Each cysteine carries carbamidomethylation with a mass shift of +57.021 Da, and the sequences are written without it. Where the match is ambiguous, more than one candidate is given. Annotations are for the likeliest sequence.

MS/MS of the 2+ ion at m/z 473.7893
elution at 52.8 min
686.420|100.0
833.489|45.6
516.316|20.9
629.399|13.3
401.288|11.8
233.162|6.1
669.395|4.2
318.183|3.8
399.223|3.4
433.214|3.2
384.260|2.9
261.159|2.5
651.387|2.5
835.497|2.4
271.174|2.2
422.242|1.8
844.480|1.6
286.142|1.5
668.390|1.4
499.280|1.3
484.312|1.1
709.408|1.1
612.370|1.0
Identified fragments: 401.288: y3 +LLR, 516.316: y4 +D, 629.399: y5 +L, 686.420: y6 +G, 833.489: y7 +F, 261.159: b2 +LF, 318.183: b3 +G, 271.174: y2-NH3, 384.260: y3-NH3, 612.370: y5-NH3, 669.395: y6-NH3, 233.162: a2, 286.142: internal GLD, 399.223: internal GLDL
Hits:
1) LFGLDLLR: 0.80
2) LFGIDLLR: 0.15
Measured neutral mass: 945.564 Da

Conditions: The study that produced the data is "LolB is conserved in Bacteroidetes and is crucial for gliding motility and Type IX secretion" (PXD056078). The sample analysed here came from Flavobacterium johnsoniae. The peptides result from digestion with trypsin. Instrument | timsTOF Pro.